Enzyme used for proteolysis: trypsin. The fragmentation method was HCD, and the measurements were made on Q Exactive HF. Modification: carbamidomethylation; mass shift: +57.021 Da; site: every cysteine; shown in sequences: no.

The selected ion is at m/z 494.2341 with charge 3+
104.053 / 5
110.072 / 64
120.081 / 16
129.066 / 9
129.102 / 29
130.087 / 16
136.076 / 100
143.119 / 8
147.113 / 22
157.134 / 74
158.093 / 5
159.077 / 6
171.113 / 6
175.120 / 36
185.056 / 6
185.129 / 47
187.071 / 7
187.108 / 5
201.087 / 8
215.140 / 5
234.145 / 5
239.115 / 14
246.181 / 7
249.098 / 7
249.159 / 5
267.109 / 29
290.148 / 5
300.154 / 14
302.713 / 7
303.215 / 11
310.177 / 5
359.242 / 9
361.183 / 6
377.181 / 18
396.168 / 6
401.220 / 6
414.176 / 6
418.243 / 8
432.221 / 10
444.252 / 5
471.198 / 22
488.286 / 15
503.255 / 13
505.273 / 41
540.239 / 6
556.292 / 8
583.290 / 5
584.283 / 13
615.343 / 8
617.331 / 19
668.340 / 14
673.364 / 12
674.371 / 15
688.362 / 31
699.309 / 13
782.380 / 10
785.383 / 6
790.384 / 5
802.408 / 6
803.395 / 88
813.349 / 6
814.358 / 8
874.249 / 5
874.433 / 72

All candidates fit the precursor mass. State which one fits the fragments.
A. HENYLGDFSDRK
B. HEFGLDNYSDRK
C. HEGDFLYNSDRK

Best fit: B
Per candidate, the matched b and y ions number 5 for A, 12 for B and 7 for C.

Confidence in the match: firm
Fragment ions: 147.113: y1, 303.215: y2, 418.243: y3, 505.273: y4, 668.340: y5, 782.380: y6, 267.109: b2, 414.176: b3, 471.198: b4, 584.283: b5, 699.309: b6, 813.349: b7, 129.102: y1-H2O, 130.087: y1-NH3, 401.220: y3-NH3, 249.098: b2-H2O, 396.168: b3-H2O, 239.115: a2, 556.292: a5, 110.072: immonium H, 120.081: immonium F, 136.076: immonium Y